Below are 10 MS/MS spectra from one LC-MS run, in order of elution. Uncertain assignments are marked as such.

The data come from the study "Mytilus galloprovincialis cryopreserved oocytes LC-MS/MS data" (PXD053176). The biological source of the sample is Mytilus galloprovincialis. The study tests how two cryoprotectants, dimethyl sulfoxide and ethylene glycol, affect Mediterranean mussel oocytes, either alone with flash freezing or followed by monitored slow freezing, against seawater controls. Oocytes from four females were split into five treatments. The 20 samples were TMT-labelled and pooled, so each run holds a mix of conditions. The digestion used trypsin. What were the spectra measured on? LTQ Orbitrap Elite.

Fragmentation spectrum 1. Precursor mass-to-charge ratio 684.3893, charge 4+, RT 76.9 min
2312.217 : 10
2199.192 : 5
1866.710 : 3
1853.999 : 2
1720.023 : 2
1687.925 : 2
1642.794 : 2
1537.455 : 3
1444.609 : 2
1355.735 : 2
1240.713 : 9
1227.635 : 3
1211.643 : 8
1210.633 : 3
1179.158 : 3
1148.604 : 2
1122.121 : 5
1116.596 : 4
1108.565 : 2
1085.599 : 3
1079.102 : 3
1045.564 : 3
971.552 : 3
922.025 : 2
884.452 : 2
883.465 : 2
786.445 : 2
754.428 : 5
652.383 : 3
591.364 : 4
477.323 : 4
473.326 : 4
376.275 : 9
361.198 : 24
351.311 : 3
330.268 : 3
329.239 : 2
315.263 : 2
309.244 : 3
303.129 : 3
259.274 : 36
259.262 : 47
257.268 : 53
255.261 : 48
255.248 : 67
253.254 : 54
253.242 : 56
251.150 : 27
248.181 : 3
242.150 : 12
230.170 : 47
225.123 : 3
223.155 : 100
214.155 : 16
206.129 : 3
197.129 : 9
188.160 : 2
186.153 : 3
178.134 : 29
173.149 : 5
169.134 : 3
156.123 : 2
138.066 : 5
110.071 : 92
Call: HIQLSGSAVEK[TMT6plex]DK[TMT6plex]EYNTK[TMT6plex]
ID confidence: confident, 98%
Also possible: none found
Mods: a TMT 6/10/11-plex tag on K11, a TMT 6/10/11-plex tag on K13 and a TMT 6/10/11-plex tag on K18; Calculated mass: 2733.5270 Da; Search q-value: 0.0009; From protein: Vitellogenin domain-containing protein (MGAL_10B068583, A0A8B6DJL7); Position in protein: 1305-1322
Marked peaks: 110.071: H immonium, 223.155: a2, 230.170: tag ion, 251.150: b2, 303.129: SGSA internal, 361.198: b3-18, 376.275: y1, 477.323: y2, 591.364: y3, 754.428: y4, 883.465: y5, 1122.121: y14^2, 1240.713: y6, 1355.735: y7

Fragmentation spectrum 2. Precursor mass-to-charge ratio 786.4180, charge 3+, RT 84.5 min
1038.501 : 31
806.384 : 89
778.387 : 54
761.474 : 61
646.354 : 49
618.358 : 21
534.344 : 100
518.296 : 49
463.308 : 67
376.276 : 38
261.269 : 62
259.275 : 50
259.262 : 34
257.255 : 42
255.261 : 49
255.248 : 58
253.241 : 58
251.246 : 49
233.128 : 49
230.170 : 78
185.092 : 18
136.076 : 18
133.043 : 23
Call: C[Carbamidomethyl]K[TMT6plex]QC[Carbamidomethyl]PYQTTTVNIASK[TMT6plex]
ID confidence: probable, 90%
Also possible: none found
Mods: carbamidomethylation on C1, a TMT 6/10/11-plex tag on K2, carbamidomethylation on C4 and a TMT 6/10/11-plex tag on K16; Calculated mass: 2356.2285 Da; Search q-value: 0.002; From protein: Uncharacterized protein (MGAL_10B058600, A0A8B6F3H4); Position in protein: 1063-1078
Marked peaks: 133.043: a1, 136.076: Y immonium, 230.170: tag ion, 376.276: y1, 463.308: y2, 518.296: b2, 534.344: y3, 618.358: a3, 646.354: b3, 761.474: y5, 778.387: a4, 806.384: b4

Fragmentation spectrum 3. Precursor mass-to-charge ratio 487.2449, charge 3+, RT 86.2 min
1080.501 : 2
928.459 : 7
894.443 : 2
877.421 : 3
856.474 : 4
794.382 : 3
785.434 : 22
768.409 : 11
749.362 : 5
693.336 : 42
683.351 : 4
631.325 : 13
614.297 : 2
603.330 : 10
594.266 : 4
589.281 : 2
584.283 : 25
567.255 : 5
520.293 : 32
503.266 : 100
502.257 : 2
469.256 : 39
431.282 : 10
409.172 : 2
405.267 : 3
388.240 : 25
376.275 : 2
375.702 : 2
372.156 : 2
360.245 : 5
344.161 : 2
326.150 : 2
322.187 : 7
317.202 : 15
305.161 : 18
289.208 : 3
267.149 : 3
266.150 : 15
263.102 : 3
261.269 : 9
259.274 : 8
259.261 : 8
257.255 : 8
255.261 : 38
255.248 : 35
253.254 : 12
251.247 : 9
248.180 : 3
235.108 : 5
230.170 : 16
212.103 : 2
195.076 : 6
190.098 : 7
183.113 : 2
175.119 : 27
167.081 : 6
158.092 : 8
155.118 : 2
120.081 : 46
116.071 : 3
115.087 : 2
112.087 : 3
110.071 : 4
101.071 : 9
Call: no peptide assigned

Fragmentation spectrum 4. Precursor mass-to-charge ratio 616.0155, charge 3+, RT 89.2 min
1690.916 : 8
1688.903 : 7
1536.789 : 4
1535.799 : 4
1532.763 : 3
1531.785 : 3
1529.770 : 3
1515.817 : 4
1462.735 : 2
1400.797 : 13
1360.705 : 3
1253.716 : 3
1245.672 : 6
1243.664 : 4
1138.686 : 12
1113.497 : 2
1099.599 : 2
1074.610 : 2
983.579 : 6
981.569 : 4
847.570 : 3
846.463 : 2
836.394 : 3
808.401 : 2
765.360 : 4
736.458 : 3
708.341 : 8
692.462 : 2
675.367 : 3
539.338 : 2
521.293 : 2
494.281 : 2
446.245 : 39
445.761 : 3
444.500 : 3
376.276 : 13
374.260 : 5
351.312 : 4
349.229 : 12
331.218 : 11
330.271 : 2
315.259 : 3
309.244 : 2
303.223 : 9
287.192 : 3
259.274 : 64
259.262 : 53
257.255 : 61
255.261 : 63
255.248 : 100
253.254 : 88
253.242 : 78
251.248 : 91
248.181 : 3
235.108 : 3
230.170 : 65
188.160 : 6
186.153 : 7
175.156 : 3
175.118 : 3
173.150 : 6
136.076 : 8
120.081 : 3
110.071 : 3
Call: [TMT6plex]-TN[Deamidated]FDGAYNK[TMT6plex]K[TMT6plex]
ID confidence: probable, 90%
Also possible: none found
Mods: a TMT 6/10/11-plex tag on the N-terminus, deamidation on N2, a TMT 6/10/11-plex tag on K9 and a TMT 6/10/11-plex tag on K10; Calculated mass: 1845.0241 Da; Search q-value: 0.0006
Marked peaks: 120.081: F immonium, 136.076: Y immonium, 230.170: tag ion, 303.223: a1, 331.218: b1, 376.276: y1, 446.245: b2, 708.341: b4, 765.360: b5, 808.401: a6, 836.394: b6, 847.570: y3, 1113.497: b8, 1138.686: y6, 1253.716: y7, 1400.797: y8, 1515.817: y9

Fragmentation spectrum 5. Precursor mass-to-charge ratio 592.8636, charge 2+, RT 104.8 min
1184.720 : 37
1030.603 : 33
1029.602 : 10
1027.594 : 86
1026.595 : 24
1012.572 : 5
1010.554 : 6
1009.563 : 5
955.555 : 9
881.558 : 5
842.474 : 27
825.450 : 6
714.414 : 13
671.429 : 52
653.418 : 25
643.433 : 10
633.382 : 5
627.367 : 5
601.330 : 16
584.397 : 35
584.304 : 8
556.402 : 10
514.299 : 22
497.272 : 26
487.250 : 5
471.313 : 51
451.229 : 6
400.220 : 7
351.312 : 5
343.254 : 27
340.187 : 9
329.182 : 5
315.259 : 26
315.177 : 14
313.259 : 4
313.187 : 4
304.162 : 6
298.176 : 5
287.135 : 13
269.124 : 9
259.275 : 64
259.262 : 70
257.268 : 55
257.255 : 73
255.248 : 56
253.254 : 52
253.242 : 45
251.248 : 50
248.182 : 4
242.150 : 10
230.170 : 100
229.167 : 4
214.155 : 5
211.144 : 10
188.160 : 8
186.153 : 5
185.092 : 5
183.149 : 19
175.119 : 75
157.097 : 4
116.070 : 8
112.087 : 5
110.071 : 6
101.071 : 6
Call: [TMT6plex]-IQLSPIER
ID confidence: confident, 99%
Also possible: none found
Mods: a TMT 6/10/11-plex tag on the N-terminus; Calculated mass: 1183.7128 Da; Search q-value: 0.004; From protein: Ig-like domain-containing protein (MGAL_10B077175, A0A8B6EIJ7); Position in protein: 106-113
Marked peaks: 101.071: Q immonium, 112.087: R-17 immonium, 175.119: y1, 230.170: tag ion, 287.135: y2-17, 298.176: LSP internal, 304.162: y2, 315.259: a1, 329.182: QLS internal, 340.187: PIE internal, 343.254: b1, 400.220: y3-17, 471.313: b2, 497.272: y4-17, 514.299: y4, 556.402: a3, 584.304: y5-17, 584.397: b3, 601.330: y5, 643.433: a4, 653.418: b4-18, 671.429: b4, 714.414: y6, 825.450: y7-17, 842.474: y7, 881.558: b6, 1184.720: prec

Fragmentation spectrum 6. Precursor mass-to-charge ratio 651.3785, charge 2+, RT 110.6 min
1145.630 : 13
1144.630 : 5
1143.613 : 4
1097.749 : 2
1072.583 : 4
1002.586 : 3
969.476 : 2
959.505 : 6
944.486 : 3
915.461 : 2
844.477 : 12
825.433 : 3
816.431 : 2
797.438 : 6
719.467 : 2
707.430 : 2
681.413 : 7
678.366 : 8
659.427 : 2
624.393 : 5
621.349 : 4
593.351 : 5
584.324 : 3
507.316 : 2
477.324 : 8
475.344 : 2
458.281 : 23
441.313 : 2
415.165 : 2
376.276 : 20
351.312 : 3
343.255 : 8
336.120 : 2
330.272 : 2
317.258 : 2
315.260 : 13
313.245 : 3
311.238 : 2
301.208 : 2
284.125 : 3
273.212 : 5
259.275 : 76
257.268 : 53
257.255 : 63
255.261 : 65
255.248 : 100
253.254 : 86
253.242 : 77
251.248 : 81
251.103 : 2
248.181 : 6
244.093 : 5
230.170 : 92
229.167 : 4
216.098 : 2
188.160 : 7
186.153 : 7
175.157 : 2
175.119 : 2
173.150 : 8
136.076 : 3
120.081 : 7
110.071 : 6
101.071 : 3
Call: [TMT6plex]-IN[Deamidated]YGFTK[TMT6plex]
ID confidence: probable, 90%
Also possible: none found
Mods: a TMT 6/10/11-plex tag on the N-terminus, deamidation on N2 and a TMT 6/10/11-plex tag on K7; Calculated mass: 1300.7433 Da; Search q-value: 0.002
Marked peaks: 120.081: F immonium, 136.076: Y immonium, 230.170: tag ion, 315.260: a1, 343.255: b1, 376.276: y1, 458.281: b2, 477.324: y2, 593.351: a3, 621.349: b3, 624.393: y3, 678.366: b4, 681.413: y4, 797.438: a5, 825.433: b5, 844.477: y5, 959.505: y6

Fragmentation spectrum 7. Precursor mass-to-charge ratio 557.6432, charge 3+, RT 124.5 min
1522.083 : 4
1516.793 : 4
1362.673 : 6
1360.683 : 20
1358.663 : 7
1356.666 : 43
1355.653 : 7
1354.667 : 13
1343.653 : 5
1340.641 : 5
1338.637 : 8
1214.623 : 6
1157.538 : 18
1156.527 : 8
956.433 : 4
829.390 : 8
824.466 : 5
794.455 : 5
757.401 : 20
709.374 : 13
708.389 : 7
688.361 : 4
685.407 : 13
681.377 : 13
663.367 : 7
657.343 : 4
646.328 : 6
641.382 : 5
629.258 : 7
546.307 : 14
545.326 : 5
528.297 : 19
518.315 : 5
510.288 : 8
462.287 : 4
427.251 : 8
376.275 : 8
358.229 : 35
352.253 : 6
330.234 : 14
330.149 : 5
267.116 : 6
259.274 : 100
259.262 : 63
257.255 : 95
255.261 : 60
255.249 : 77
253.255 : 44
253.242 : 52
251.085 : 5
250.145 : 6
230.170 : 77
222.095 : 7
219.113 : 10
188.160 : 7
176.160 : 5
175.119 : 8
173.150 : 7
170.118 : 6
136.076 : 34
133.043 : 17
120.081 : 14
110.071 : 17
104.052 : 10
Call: unassigned

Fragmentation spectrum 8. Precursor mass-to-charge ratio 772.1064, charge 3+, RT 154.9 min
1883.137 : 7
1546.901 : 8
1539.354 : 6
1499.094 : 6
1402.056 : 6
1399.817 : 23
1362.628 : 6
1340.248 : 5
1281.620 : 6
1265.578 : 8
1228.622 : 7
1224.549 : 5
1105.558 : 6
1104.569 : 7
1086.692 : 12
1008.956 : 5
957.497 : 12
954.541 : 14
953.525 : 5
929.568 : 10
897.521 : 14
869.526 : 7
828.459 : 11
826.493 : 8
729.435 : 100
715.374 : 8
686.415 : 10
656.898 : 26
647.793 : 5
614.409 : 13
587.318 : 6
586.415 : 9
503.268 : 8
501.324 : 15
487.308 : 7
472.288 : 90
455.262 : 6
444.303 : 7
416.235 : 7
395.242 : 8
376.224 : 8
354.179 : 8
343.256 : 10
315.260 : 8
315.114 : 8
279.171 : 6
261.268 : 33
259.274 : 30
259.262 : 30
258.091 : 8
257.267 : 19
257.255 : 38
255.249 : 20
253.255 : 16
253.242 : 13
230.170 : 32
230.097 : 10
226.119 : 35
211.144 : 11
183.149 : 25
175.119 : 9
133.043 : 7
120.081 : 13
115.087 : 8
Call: [TMT6plex]-ADSIK[TMT6plex]LPESVPQQSPLF
ID confidence: probable, 90%
Also possible: none found
Mods: a TMT 6/10/11-plex tag on the N-terminus and a TMT 6/10/11-plex tag on K5; Calculated mass: 2313.2986 Da; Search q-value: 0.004; From protein: Vitellogenin (MGAL_10B083961, A0A8B6F3S5); Position in protein: 2232-2248
Marked peaks: 120.081: F immonium, 230.170: tag ion, 279.171: y2, 376.224: y3, 416.235: b2, 487.308: b5^2, 503.268: b3, 656.898: b8^2, 897.521: y14-18^2, 1086.692: b6, 1228.622: y11, 1399.817: b9

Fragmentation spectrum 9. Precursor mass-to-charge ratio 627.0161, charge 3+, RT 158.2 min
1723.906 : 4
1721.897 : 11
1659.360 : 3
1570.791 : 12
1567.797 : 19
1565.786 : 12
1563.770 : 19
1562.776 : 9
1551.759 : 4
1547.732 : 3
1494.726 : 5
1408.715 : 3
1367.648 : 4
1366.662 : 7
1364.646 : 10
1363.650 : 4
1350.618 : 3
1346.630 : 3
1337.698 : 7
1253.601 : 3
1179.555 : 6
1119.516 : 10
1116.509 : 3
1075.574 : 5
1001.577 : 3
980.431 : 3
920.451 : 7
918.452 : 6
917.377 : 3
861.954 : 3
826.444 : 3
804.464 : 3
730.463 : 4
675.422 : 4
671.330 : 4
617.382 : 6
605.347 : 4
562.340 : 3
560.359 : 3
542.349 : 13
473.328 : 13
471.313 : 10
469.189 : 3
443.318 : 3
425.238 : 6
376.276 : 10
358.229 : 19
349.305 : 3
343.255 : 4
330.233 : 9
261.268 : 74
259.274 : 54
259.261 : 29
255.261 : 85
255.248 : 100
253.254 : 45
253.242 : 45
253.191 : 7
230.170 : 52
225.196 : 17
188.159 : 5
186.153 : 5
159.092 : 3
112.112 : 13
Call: [TMT6plex]-QLAPIWDELGEK[TMT6plex] with a sodium ion in place of a proton (+21.982 Da); the site is not settled
ID confidence: possible, 40%
Also possible: none found
Marked peaks: 159.092: W immonium, 230.170: tag ion, 330.233: a1, 358.229: b1, 376.276: y1, 443.318: a2, 471.313: b2, 542.349: b3, 562.340: y3, 675.422: y4, 804.464: y5, 1075.574: b7, 1337.698: y9, 1408.715: y10

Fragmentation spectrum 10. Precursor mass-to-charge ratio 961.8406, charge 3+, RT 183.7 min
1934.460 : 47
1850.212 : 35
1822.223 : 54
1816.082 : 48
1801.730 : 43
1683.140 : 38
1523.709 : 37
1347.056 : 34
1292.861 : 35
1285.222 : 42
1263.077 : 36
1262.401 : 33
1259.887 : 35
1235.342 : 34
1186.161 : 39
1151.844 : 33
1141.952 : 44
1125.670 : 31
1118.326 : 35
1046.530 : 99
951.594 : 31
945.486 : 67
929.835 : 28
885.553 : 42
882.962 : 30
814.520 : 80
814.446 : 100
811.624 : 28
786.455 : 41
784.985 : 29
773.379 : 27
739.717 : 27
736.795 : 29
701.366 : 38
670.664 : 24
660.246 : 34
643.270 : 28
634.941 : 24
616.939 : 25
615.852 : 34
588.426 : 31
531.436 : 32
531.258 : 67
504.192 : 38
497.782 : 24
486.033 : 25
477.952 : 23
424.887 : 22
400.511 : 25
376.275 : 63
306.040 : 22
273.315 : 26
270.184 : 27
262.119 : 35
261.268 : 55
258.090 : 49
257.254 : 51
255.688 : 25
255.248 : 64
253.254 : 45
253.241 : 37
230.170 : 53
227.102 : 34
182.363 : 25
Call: [TMT6plex]-ADN[Deamidated]GLLMTPC[Carbamidomethyl]YTANFVAPEVLK[TMT6plex]
ID confidence: probable, 85%
Also possible: none found
Mods: a TMT 6/10/11-plex tag on the N-terminus, deamidation on N3, carbamidomethylation on C10 and a TMT 6/10/11-plex tag on K22; Calculated mass: 2882.4964 Da; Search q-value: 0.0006; From protein: Ribosomal protein S6 kinase (MGAL_10B027742, A0A8B6C8G8); Position in protein: 563-584
Marked peaks: 230.170: tag ion, 376.275: y1, 531.258: b3, 588.426: y3, 701.366: b5, 786.455: a6, 814.446: b6, 814.520: y5, 885.553: y6, 945.486: b7, 1046.530: b8